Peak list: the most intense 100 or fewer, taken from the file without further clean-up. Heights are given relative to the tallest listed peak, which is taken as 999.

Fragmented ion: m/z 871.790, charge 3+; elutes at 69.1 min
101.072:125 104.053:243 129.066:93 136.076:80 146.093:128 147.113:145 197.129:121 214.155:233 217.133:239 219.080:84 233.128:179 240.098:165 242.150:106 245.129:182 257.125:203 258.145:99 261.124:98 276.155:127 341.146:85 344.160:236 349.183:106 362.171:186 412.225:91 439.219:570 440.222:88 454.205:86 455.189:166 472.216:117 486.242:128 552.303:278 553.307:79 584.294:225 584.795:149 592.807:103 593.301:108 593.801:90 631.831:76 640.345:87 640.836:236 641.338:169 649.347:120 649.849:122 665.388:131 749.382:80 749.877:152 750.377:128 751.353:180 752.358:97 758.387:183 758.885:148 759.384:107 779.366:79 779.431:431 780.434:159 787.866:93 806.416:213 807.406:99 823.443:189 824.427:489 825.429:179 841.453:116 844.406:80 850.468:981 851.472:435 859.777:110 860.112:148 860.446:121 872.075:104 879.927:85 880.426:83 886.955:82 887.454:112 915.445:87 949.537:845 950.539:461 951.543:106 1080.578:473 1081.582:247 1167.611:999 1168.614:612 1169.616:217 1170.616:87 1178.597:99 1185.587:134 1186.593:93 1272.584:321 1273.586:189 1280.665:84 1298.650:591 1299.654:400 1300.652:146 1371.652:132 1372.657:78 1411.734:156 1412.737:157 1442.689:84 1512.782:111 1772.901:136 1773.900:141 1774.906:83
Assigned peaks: y10 1167.611; y7 850.468; y8 949.537; y10+i 1168.614; y11 1298.650; y3 439.219; y9 1080.578; y8+i 950.539; y7+i 851.472; y6 779.431; y11+i 1299.654; y4 552.303; y9+i 1081.582; imm(M) 104.053; PYT-18 internal 344.160; QI-28 internal 214.155; y10+2i 1169.616; PYT internal 362.171; PY-28 internal 233.128; y6+i 780.434; y12+i 1412.737; y12 1411.734; y11+2i 1300.652; y1 147.113; y15+i 1773.900; y15 1772.901; y5 665.388; y2 276.155; imm(Q) 101.072; y15(2+)+i 887.454; y13 1512.782; QI internal 242.150; y8+2i 951.543; b2 258.145; PY internal 261.124; y3+i 440.222; y10+3i 1170.616; MS internal 219.080; y15+2i 1774.906; y15(2+) 886.955; imm(Y) 136.076; y4+i 553.307
Sequences that fit:
#1 KEGRQIKPYTLMSMVANLLYEK selected as M+1, 85%
Modified residues: none
Formula: C117H194N30O33S2
Calculated monoisotopic mass: 2611.3866 Da
Explained intensity: 59%
Backbone bonds with an ion: 15 of 21
Protein's organism: Homo sapiens
Measured neutral mass: 2612.348 Da (M+1 peak)
Residues whose order the peaks leave open: K1-E2, G3-K7, P8-Y9

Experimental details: Source organism: Homo sapiens. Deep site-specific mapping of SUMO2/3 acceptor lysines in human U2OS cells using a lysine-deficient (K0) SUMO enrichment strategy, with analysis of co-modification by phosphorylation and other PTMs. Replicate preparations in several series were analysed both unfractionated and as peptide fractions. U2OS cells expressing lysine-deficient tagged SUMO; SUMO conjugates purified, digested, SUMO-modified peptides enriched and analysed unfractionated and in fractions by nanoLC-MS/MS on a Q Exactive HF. Conditions of this sample: strain: U2OS; material: cells; method: Q Exactive HF; fraction: F6. Fragmentation: HCD.